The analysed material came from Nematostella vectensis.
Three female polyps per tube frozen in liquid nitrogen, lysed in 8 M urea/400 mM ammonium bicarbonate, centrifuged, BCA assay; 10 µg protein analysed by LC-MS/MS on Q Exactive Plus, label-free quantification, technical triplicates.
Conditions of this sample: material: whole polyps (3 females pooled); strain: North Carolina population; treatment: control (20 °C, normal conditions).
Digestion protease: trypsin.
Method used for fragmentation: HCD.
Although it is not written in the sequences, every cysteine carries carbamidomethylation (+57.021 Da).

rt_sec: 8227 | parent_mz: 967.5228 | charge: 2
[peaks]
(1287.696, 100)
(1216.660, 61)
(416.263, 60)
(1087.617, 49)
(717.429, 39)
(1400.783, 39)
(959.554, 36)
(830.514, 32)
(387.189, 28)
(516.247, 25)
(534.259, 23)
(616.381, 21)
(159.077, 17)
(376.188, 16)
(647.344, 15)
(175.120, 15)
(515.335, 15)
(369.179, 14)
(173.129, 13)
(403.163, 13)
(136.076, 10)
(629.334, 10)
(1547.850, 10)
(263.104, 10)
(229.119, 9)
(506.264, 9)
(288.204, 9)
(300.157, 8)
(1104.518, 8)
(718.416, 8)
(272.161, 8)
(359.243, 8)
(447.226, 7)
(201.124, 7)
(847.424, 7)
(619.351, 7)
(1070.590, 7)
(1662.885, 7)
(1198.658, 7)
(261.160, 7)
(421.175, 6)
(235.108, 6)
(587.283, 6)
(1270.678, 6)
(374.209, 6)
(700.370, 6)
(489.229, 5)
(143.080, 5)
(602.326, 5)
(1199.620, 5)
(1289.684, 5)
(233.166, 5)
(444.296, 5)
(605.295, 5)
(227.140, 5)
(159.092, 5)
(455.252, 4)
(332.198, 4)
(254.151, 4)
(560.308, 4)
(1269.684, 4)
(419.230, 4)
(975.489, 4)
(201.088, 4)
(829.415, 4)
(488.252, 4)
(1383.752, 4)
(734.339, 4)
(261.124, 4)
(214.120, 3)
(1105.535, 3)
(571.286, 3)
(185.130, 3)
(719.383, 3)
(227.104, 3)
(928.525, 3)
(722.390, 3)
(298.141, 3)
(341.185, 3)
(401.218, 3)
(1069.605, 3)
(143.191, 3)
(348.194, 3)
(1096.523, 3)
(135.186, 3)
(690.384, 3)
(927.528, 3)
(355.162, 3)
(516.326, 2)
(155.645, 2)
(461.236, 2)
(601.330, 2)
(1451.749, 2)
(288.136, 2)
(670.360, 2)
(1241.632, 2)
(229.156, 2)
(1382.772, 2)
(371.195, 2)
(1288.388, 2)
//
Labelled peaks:
ion	m/z
y1 +R	175.120
y2 +L	288.204
y3 +A	359.243
y4 +G	416.263
y5 +V	515.335
y6 +T	616.381
y7 +T	717.429
y8 +I	830.514
y9 +E	959.554
y10 +Q	1087.617
y11 +E	1216.660
y12 +A	1287.696
y13 +L	1400.783
y14 +F	1547.850
y15 +D	1662.885
b2 +SA	159.077
b3 +L	272.161
b4 +D	387.189
b5 +F	534.259
b6 +L	647.344
b8 +AE	847.424
b9 +Q	975.489
b10 +E	1104.518
y10-H2O	1069.605
y10-NH3	1070.590
y11-H2O	1198.658
y12-H2O	1269.684
y12-NH3	1270.678
y13-H2O	1382.772
y13-NH3	1383.752
b3-H2O	254.151
b4-H2O	369.179
b5-H2O	516.247
b6-H2O	629.334
b7-H2O	700.370
b8-H2O	829.415
a5	506.264
a6	619.351
internal TV-CO	173.129
internal AL	185.130
internal AE	201.088
internal TV	201.124
internal LD	229.119
internal FL-CO	233.166
internal DF-CO	235.108
internal FL	261.160
internal DF	263.104
internal ALD	300.157
internal FLA	332.198
internal QEI	371.195
internal LDF	376.188
internal ALDF	447.226
Matches:
  SALDFLAEQEITTVGALR: high, 99%
Calculated mass: 1933.0157 Da
Error: +8.0 ppm
Explained intensity: 81%
Bond coverage: 16 of 17
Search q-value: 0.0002
Protein: Septin-type G domain-containing protein (NEMVEDRAFT_v1g240575, A7RTI7)
Taxon: Nematostella vectensis
Order taken from the database: S1-A2